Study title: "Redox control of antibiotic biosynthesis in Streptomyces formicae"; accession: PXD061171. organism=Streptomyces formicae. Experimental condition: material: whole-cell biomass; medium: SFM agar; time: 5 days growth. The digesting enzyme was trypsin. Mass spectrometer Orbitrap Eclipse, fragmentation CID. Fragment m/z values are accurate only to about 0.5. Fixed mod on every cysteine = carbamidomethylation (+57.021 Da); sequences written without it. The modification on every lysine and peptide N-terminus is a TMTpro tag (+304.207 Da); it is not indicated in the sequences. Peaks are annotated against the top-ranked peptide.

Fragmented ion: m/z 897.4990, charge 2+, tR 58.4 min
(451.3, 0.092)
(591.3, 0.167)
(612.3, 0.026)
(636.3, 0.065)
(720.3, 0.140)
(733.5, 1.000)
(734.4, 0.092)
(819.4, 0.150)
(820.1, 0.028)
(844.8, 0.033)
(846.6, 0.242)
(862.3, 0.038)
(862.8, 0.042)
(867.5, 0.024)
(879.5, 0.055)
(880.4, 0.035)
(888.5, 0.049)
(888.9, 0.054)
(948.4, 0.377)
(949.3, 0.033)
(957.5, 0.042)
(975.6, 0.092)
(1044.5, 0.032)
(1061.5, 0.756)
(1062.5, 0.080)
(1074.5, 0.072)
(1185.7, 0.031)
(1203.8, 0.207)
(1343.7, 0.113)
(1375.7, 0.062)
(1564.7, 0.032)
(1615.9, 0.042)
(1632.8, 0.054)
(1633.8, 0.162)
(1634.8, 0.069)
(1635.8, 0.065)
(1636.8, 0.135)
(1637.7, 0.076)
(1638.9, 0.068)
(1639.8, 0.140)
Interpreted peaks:
m/z 451.3: y1 +K
m/z 636.3: y3 +GQ
m/z 733.5: y4 +P
m/z 846.6: y5 +L
m/z 975.6: y6 +E
m/z 1074.5: y7 +V
m/z 1203.8: y8 +E
m/z 1375.7: y10 +GD
m/z 591.3: b3 +NGD
m/z 720.3: b4 +E
m/z 819.4: b5 +V
m/z 948.4: b6 +E
m/z 1061.5: b7 +L
m/z 1343.7: b10 +PGQ
m/z 957.5: y6-H2O
m/z 1185.7: y8-H2O
m/z 1044.5: b7-NH3
m/z 888.5: parent-H2O++
m/z 734.4: y4 iso1
m/z 949.3: b6 iso1
m/z 1062.5: b7 iso1
Interpretation: NGDEVELPGQK (almost certain)
Modified residues: only the fixed ones; Molecular formula: C65[13C]14H130N16[15N]4O26; Monoisotopic mass: 1792.9816 Da; Mass error: +1.0 ppm; Bond coverage: 8 of 10; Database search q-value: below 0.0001; Protein: Multimodular transpeptidase-transglycosylase (KY5_3031, A0A291Q8L8); Taxon: Streptomyces formicae